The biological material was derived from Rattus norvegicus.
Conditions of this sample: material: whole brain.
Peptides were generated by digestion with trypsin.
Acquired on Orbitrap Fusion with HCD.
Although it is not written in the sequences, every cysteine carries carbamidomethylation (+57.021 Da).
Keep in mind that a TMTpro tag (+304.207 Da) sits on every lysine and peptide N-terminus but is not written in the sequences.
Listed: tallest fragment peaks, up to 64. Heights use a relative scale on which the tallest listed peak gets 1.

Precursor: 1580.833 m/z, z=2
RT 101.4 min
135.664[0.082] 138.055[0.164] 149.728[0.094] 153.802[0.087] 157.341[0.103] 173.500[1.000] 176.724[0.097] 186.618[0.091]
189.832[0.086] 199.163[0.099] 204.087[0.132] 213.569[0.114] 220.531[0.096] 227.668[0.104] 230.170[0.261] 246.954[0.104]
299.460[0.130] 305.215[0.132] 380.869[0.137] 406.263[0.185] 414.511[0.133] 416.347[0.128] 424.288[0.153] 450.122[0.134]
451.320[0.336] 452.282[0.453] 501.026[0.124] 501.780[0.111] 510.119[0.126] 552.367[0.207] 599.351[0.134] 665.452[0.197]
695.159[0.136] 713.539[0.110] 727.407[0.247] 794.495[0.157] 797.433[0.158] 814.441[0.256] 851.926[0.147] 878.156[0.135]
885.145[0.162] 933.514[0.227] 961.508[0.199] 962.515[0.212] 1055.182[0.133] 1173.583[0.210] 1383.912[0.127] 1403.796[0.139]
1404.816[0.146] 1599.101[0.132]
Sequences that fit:
1) FFQSFPDALIDGDPQAALEELTK - almost certain, 99%
Elemental formula: C133[13C]14H224N28[15N]4O44; Explained intensity: 38%; Cleavages seen: 11 of 22; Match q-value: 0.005; Protein's organism: Rattus norvegicus
Fragment assignments:
y1 +K 451.320
y2 +T 552.367
y3 +L 665.452
y4 +E 794.495
y10 1403.796
b1 +F 452.282
b2 +F 599.351
b3 +Q 727.407
b4 +S 814.441
b5 +F 961.508
b7 +PD 1173.583
a1 424.288
a5 933.514
whole tag 305.215
b5 isotope 962.515